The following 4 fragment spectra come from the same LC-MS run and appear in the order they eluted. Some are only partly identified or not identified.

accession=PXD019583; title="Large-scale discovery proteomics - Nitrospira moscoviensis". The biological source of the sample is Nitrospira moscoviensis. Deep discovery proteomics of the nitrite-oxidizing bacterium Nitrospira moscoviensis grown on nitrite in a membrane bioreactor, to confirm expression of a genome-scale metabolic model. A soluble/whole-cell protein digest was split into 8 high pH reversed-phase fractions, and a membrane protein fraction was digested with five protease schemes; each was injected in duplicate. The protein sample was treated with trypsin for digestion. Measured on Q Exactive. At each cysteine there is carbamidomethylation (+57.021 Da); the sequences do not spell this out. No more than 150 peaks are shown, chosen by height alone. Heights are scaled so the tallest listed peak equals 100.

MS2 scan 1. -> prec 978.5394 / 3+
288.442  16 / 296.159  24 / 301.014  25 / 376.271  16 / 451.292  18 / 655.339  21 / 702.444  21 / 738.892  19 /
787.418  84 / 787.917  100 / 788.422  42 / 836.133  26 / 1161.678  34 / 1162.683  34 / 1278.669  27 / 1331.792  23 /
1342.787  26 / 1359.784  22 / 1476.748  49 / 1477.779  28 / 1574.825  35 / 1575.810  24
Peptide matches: {"VVLRPHVVFGGPTPPTPEQLKELHER isolated at M+1": "60%", "other": "40%"}
Measured neutral mass: 2932.596 Da (M+1 peak)
Fragment assignments: y10 = 1278.67; y12 = 1476.75; y12++ = 738.89; y13++ = 787.42; b6 = 702.44; b11 = 1161.68; b13 = 1359.78; a13 = 1331.79; PTP internal = 296.16; y13++ M+1 = 787.92; y13++ M+2 = 788.42; b11 M+1 = 1162.68

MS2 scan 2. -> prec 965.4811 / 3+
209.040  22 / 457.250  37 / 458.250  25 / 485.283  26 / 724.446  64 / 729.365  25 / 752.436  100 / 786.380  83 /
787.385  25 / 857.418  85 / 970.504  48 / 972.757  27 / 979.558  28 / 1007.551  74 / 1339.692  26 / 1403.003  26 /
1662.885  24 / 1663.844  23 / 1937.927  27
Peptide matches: {"RITNPGLPSAPFSPCQEAIAGGSQPNAR isolated at M+1": "90%"}
Modified residues: only the fixed ones
From protein: Fibronectin type-III domain-containing protein (NITMOv2_3374, A0A0K2GFN6)
Location: 108-135
Measured neutral mass: 2893.421 Da (M+1 peak)
Fragment assignments: y4 = 457.25; y7 = 729.37; y8 = 786.38; y9 = 857.42; y10 = 970.50; b4 = 485.28; b7 = 752.44; b10 = 1007.55; a7 = 724.45; a10 = 979.56; y8 M+1 = 787.39

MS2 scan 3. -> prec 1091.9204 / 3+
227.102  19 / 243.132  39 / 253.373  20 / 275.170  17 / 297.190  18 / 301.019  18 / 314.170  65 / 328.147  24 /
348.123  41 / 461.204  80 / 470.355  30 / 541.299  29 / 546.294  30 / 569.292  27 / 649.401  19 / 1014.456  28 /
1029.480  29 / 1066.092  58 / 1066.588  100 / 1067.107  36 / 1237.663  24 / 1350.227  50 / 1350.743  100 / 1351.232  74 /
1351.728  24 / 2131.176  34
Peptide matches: {"IEAM[+15.9949]LPETAGLPVEAPRPPLPPFSVTTAVQK isolated at M+1": "60%", "other": "40%"}
Measured neutral mass: 3272.739 Da (M+1 peak)
Fragment assignments: y2 = 275.17; y20 = 2131.18; y20++ = 1066.09; y26++ = 1350.23; b2 = 243.13; b3 = 314.17; b4 = 461.20; b10 = 1029.48; PE internal = 227.10; PET internal = 328.15; EAM[+15.9949] internal = 348.12; PETAGL internal = 569.29; y20++ M+1 = 1066.59

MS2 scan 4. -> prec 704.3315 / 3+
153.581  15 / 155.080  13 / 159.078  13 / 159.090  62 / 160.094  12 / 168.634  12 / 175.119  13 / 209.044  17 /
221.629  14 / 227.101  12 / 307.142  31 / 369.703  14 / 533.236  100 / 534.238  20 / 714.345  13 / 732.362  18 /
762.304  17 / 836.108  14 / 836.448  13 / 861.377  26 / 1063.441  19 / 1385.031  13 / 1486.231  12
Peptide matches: {"LGEAFDVLW[+15.9949]AMVNDPECK isolated at M+1": "50%", "LGEAFDVLWAM[+15.9949]VNDPECK isolated at M+1": "40%"}
From protein: Putative Deoxyhypusine synthase (NITMOv2_4302, A0A0K2GII3)
Location: 45-62
Measured neutral mass: 2109.973 Da (M+1 peak)
Fragment assignments (best match): y2 = 307.14; y4 = 533.24; y6 = 762.30; y7 = 861.38; y9 = 1063.44; b7 = 732.36; b7-H2O = 714.35; PE internal = 227.10; immonium W = 159.09; immonium W M+1 = 160.09; y4 M+1 = 534.24